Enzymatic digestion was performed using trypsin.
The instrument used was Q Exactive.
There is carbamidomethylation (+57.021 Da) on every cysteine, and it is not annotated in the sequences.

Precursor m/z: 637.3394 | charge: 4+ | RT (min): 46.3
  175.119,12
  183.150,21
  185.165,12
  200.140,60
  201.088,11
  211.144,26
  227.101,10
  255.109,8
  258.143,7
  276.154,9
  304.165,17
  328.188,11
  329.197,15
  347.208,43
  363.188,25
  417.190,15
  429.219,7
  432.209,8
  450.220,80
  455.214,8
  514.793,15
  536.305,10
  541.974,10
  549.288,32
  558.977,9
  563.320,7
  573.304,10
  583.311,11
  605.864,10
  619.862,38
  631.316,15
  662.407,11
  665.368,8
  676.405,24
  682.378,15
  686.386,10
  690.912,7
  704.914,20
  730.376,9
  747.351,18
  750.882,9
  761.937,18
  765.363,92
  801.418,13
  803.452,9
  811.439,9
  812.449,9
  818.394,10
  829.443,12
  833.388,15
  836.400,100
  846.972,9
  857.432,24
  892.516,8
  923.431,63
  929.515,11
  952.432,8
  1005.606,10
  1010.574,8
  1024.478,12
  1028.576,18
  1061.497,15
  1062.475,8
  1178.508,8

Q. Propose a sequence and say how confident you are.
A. AKFPEIDKVPLIGNTSAESVSSEK (0.99)

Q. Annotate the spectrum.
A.
y2: 276.154
y3: 363.188
y4: 450.220
y5: 549.288
y7: 765.363
y8: 836.400
y9: 923.431
y10: 1024.478
b2: 200.140
b3: 347.208
b5: 573.304
b6: 686.386
b7: 801.418
b8: 929.515
b9: 1028.576
b9 2+: 514.793
b10 2+: 563.320
b11 2+: 619.862
b12 2+: 676.405
b13 2+: 704.914
b14 2+: 761.937
b15 3+: 541.974
y2-H2O: 258.143
y4-H2O: 432.209
y7-H2O: 747.351
y8-H2O: 818.394
y12-NH3: 1178.508
y15-H2O 2+: 750.882
b3-H2O: 329.197
b9-H2O: 1010.574
b15-H2O 2+: 803.452
b16-H2O 2+: 846.972
internal PL-CO: 183.150
internal AE: 201.088
internal PL: 211.144
internal PE: 227.101
internal PEID: 455.214
internal PEIDK: 583.311
internal PEIDKV: 682.378

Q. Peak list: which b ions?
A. b2, b3, b5, b6, b7, b8, b9, b10, b11, b12, b13, b14 and b15.

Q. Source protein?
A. ABC transporter substrate-binding protein (GPY51_01635, A0A6L9JFS6), residues 93 to 116.

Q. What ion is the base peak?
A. Ion: y8. m/z: 836.400. Corresponds to the last 8 residues (AESVSSEK), charge 1+.